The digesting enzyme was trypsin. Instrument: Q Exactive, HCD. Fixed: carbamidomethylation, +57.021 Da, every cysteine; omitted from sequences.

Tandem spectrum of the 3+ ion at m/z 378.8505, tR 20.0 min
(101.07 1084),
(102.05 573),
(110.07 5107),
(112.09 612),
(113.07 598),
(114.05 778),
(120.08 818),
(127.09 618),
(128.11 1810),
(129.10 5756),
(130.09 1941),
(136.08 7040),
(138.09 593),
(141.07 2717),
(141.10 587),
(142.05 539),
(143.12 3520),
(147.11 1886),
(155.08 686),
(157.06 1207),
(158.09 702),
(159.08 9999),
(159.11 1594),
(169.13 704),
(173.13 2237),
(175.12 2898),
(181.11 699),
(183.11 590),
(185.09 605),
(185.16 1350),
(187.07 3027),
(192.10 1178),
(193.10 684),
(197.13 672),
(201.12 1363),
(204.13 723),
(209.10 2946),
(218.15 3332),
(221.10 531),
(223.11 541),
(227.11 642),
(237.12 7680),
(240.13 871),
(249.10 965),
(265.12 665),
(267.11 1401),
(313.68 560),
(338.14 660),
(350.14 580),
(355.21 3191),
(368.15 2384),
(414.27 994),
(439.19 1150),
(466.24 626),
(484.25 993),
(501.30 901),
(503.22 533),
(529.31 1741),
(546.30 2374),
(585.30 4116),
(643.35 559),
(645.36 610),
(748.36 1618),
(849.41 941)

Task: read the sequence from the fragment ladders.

Precursor m/z = 378.8505, charge = 3+, neutral mass = 1133.530 Da.

y series read C-terminus first; origin at water plus a proton (19.018):
y1 147.11: +128.09 = K
y2 218.15: +71.04 = A
y3 355.21: +137.06 = H
y4 484.25: +129.04 = E
y5 585.30: +101.05 = T
y6 748.36: +163.06 = Y
y7 849.41: +101.05 = T
Subtract the last y ion from the whole peptide (MH+): 285.13 = a gap that may be E + R (this step gives no order)

Sequence with mass gaps: <285.13>TYTEHAK.

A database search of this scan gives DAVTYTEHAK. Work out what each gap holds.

- DAV: calculated 285.132, observed 285.13
The whole peptide comes to 1133.535 Da, against 1133.530 measured.

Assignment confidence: confident
Peak identities:
102.05,imm. E
110.07,imm. H
129.10,y1-H2O
130.09,y1-NH3
136.08,imm. Y
147.11,y1
159.08,a2
181.11,int(HA-CO)
187.07,b2
201.12,y2-NH3
209.10,int(HA)
218.15,y2
237.12,int(TY-CO)
249.10,int(EH-H2O)
265.12,int(TY)
267.11,int(EH)
338.14,int(EHA)
350.14,int(TEH-H2O)
355.21,y3
368.15,int(TEH)
439.19,int(TEHA)
466.24,y4-H2O
484.25,y4
585.30,y5
748.36,y6
849.41,y7